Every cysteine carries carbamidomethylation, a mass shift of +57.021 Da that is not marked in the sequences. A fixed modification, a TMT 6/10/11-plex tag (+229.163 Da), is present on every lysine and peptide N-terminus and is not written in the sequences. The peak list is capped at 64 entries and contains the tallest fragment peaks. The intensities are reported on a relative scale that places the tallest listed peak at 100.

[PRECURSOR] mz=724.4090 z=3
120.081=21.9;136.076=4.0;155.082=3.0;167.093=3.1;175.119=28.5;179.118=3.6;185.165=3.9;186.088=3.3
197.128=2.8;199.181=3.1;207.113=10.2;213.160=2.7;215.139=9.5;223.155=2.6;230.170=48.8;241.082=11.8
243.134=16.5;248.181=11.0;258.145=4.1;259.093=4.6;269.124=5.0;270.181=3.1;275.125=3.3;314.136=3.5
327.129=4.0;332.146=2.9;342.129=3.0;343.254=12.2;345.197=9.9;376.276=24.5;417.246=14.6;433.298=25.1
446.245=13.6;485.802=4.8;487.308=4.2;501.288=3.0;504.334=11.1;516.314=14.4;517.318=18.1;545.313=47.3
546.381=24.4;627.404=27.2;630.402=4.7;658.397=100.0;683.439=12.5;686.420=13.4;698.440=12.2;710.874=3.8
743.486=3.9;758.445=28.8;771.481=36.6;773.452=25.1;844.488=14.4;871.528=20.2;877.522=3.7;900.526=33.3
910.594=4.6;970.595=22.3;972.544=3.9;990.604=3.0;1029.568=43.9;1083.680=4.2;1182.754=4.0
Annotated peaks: 175.119 is y(1) | 417.246 is y(3) | 516.314 is y(4) | 686.420 is y(6) | 773.452 is y(7) | 844.488 is y(8) | 972.544 is y(9) | 345.197 is b(1) | 446.245 is b(2) | 545.313 is b(3) | 658.397 is b(4) | 771.481 is b(5) | 900.526 is b(6) | 1029.568 is b(7) | 517.318 is a(3) | 630.402 is a(4) | 743.486 is a(5) | 185.165 is internal VL-CO | 186.088 is internal GQ | 213.160 is internal VL | 215.139 is internal LE-CO | 241.082 is internal EE-H2O | 243.134 is internal LE | 258.145 is internal SGL | 259.093 is internal EE | 270.181 is internal GLV | 230.170 is cleaved tag
Sequence: DTVLLEELGQASGLVLER (prob. 0.99)
Modified residues: only the fixed ones
Molecular formula: C92[13C]4H164N23[15N]O32
Precursor mass error: +0.2 ppm
Intensity explained: 61%
Backbone bonds with an ion: 14 of 17
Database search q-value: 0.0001
From protein: Methyltransferase-like 26 (Mettl26, Q9DCS2)
Stretches of unproven order: L8-G9, G13-L14, L16-E17
Likely co-fragmented peptide: LLGNMIVIVLGHHLGK, 3+, precursor 724.79. Ions: 376.276 is y(1) | 433.298 is y(2) | 546.381 is y(3) | 627.404 is b(4) | 683.439 is y(4) | 758.445 is b(5) | 871.528 is b(6) | 877.522 is y(6) | 970.595 is b(7) | 990.604 is y(7) | 1083.680 is b(8) | 1182.754 is b(9)

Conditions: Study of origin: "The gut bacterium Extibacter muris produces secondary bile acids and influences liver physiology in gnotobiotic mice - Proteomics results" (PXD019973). Sample species: Mus musculus. Conditions of this sample: material: liver. Digestion enzyme: trypsin. Instrument for these spectra: Q Exactive HF.